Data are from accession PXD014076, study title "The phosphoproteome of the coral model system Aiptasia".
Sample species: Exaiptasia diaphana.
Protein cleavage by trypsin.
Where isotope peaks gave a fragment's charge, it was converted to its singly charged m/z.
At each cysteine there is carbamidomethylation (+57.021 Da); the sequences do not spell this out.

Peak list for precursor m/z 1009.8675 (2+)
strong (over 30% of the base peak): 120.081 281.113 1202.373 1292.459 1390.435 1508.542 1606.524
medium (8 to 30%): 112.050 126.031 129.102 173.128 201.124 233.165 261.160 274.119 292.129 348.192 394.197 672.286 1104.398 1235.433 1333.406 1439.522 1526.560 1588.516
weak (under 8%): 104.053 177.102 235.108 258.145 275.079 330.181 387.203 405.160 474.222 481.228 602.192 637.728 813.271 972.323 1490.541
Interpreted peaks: 281.113 = y2; 394.197 = y3; 481.228 = y4; 258.145 = b2; 474.222 = b4; 972.323 = b8; 1202.373 = b10; 1333.406 = b11; 1390.435 = b12; 672.286 = b6-H3PO4; 1104.398 = b10-H3PO4; 1235.433 = b11-H3PO4; 1292.459 = b12-H3PO4; 1439.522 = b13-H3PO4; 1526.560 = b14-H3PO4; 1606.524 = b14-H2O; 173.128 = internal-SL-CO; 201.124 = internal-SL; 233.165 = internal-LF-CO; 235.108 = internal-FS; 261.160 = internal-LF; 274.119 = internal-GFS-H2O; 292.129 = internal-GFS; 330.181 = internal-FSL-H2O; 348.192 = internal-FSL; 104.053 = immonium M; 120.081 = immonium F
Likeliest peptide: KESES(+79.97)ESDDDMGFSLFD isolated at M+1, probability 0.70; or KESESES(+79.97)DDDMGFSLFD isolated at M+1, probability 0.25; or KES(+79.97)ESESDDDMGFSLFD isolated at M+1, probability 0.05
The fragments leave the site open.
From protein: Large ribosomal subunit protein P1 (A0A913Y023)
Position in protein: 95-111
Protein's organism: Exaiptasia diaphana